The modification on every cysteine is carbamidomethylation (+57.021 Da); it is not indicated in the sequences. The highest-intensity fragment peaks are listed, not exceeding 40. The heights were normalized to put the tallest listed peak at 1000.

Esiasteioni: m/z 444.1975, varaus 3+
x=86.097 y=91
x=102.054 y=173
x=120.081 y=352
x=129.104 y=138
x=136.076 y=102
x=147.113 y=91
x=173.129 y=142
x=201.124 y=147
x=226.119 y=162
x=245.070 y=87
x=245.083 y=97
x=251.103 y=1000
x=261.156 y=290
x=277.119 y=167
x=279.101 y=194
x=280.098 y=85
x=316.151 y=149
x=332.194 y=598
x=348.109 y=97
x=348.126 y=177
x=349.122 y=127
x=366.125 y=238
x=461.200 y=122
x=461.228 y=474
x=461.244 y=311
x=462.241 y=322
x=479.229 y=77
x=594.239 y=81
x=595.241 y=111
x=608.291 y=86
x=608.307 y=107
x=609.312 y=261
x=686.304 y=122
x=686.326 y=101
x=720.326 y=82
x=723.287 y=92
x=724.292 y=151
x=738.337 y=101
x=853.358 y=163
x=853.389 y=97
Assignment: DYSLDEFEANK (firm, 99%)
Calculated mass: 1329.5725 Da; Mass error: -1.4 ppm; Bond coverage: 9 of 10; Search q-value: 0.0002; Protein's organism: Homo sapiens; Neutral mass: 1329.571 Da
Explained peaks: 251.103: a2, 332.194: y3, 461.228: y4, 120.081: imm F, 261.156: y2, 366.125: b3, 279.101: b2, 102.054: imm E, 277.119: internal EF, 316.151: internal SLD, 201.124: internal SL, 173.129: internal SL-CO, 129.104: y1-H2O, 461.200: b4-H2O, 608.307: y5, 136.076: imm Y, 723.287: b6, 147.113: y1, 86.097: imm L/I, 608.291: y10++, 720.326: y6-NH3, 594.239: b5

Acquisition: The sample was sourced from Homo sapiens. Deep one-shot shotgun proteome profiling of an adult human dermal fibroblast cell line using a two-meter monolithic silica C18 capillary column without prefractionation. Triplicate measurements were merged to build a customised protein database for a project on iPS cells. The protease used was trypsin. The instrument in this experiment was TripleTOF 5600.